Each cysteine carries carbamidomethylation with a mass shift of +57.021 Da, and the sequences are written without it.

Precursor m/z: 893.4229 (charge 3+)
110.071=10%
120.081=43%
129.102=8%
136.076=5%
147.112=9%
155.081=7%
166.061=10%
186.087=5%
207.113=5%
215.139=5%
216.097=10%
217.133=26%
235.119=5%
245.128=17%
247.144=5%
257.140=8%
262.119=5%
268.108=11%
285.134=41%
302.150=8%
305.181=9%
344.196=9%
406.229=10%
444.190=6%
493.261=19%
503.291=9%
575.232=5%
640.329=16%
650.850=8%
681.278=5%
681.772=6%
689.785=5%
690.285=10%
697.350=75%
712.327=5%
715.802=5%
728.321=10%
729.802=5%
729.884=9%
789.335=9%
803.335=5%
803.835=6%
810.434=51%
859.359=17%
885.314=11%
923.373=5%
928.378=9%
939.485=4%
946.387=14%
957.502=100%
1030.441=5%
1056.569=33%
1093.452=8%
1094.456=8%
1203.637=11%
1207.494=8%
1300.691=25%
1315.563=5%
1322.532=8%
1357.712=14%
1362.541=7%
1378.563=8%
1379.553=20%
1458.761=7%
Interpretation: FHPM[+15.9949]AQMSFNNGPFVFLGFSTSAK
Estimated probability: 0.60
Alternatives: FHPMAQM[+15.9949]SFNNGPFVFLGFSTSAK (prob. 0.35)
Same sequence; the site is what is uncertain.
Organism: Glycine max
Assignments (best match):
110.071=10% <imm(H)>
120.081=43% <imm(F)>
129.102=8% <y1-H2O>
136.076=5% <none>
147.112=9% <y1>
155.081=7% <int GP>
166.061=10% <none>
186.087=5% <none>
207.113=5% <none>
215.139=5% <none>
216.097=10% <none>
217.133=26% <int PF-CO>
235.119=5% <int HP>
245.128=17% <int PF>
247.144=5% <int FV>
257.140=8% <a2>
262.119=5% <int FN>
268.108=11% <none>
285.134=41% <b2>
302.150=8% <int GPF>
305.181=9% <y3>
344.196=9% <int PFV>
406.229=10% <y4>
444.190=6% <int PM[+15.9949]AQ>
493.261=19% <y5>
503.291=9% <none>
575.232=5% <int PM[+15.9949]AQM>
640.329=16% <y6>
650.850=8% <y12^2+>
681.278=5% <b12-NH3^2+>
681.772=6% <none>
689.785=5% <b12^2+>
690.285=10% <none>
697.350=75% <y7>
712.327=5% <none>
715.802=5% <none>
728.321=10% <b6>
729.802=5% <b13-NH3^2+>
729.884=9% <none>
789.335=9% <none>
803.335=5% <b14-NH3^2+>
803.835=6% <b14-NH3^2+ isotope>
810.434=51% <y8>
859.359=17% <b7>
885.314=11% <none>
923.373=5% <none>
928.378=9% <b8-H2O>
939.485=4% <y9-H2O>
946.387=14% <b8>
957.502=100% <y9>
1030.441=5% <none>
1056.569=33% <y10>
1093.452=8% <b9>
1094.456=8% <b9 isotope>
1203.637=11% <y11>
1207.494=8% <b10>
1300.691=25% <y12>
1315.563=5% <none>
1322.532=8% <none>
1357.712=14% <y13>
1362.541=7% <none>
1378.563=8% <b12>
1379.553=20% <none>
1458.761=7% <none>

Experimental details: Recorded for this sample: organism: Glycine max; material: soybean protein isolate; extract: alkaline extraction, acid precipitation, soluble at pH 7.2, ultrafiltration 3 kDa. Digestion: trypsin. For these measurements the instrument was Orbitrap Exploris 480 and fragmentation was done by HCD.